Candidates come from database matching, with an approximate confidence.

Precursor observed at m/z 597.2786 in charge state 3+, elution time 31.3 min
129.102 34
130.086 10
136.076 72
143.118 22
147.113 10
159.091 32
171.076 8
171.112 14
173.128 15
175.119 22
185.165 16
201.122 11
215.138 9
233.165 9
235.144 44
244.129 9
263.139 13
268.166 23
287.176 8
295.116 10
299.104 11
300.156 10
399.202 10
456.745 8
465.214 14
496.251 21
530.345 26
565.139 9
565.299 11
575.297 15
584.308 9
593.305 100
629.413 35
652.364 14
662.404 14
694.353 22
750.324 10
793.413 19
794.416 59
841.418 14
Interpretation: VYWEDGAQFTPPHDK
Confidence in the match: high, 99%
Mods: none | Formula: C83H112N20O25 | Calculated mass: 1788.8107 Da | Explained intensity: 49% | Cleavages seen: 7 of 14 | Protein's organism: Anaerostipes caccae
Peak assignments: y(1) at 147.11; y(3) at 399.20; y(4) at 496.25; y(5) at 593.31; y(6) at 694.35; y(7) at 841.42; b(2) at 263.14; y(1)-18 at 129.10; y(1)-17 at 130.09; y(2)-18 at 244.13; y(5)-18 at 575.30; a(2) at 235.14; Y immonium at 136.08; W immonium at 159.09

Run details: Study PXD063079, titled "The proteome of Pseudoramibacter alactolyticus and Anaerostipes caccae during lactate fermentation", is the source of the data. Species listed for the study: Anaerostipes caccae and Pseudoramibacter alactolyticus. The sample: material: cells; time: mid-exponential phase. The proteins had been digested by trypsin. Instrument: Q Exactive, HCD.